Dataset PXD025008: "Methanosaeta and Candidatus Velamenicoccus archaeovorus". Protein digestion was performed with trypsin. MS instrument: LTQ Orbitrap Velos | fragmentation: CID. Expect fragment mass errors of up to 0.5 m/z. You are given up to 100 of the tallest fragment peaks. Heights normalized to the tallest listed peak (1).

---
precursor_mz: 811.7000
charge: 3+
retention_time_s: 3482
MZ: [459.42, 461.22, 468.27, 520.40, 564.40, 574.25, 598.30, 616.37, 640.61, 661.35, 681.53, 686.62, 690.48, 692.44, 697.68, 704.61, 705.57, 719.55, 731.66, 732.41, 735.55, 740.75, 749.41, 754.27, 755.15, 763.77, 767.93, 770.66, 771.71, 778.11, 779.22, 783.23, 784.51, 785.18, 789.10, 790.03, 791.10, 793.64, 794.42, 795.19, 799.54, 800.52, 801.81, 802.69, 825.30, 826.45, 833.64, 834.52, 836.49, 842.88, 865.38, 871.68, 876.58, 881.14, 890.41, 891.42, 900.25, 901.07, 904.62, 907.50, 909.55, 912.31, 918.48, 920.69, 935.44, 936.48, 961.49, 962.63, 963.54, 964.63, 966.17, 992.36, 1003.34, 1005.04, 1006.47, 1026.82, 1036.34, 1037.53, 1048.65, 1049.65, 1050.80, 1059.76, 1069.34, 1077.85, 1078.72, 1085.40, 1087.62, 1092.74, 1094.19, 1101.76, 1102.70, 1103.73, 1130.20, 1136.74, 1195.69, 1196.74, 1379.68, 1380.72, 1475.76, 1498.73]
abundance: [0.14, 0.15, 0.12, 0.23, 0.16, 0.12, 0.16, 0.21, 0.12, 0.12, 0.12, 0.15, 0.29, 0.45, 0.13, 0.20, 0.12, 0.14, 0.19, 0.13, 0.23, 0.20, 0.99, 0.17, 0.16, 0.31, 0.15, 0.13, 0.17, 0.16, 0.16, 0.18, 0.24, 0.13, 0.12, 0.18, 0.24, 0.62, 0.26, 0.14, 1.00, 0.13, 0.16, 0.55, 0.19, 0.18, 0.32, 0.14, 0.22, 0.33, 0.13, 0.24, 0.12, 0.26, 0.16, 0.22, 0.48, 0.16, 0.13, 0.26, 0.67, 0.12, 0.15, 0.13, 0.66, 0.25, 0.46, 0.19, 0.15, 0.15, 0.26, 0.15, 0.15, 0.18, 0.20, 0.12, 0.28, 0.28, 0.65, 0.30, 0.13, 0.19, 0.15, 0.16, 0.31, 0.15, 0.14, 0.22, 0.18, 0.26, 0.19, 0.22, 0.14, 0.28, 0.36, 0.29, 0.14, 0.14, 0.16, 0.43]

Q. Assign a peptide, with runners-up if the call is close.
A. GVASSTLGYAGGDGSFAWGGANSMGR - 99%

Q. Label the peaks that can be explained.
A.
799.54  y17++
749.41  y8
909.55  y19++
935.44  y9
900.25  b20++
692.44  y7
1498.73  b17
842.88  b18++
763.77  y16++
966.17  y20++
881.14  y18++
907.50  b10
1101.76  b24++
936.48  y9 13C
871.68  b19++
735.55  y15++
836.49  b9
1103.73  y23++
616.37  b7
1006.47  y10
564.40  y5
918.48  y9-NH3
1130.20  b25++ or y24-H2O++

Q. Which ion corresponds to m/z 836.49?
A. Ion b9 is the peak at m/z 836.49: the first 9 residues (GVASSTLGY), charge 1+.

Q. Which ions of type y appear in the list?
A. y5, y7, y8, y9, y10, y15, y16, y17, y18, y19, y20 and y23.

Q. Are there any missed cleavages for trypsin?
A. Zero missed sites.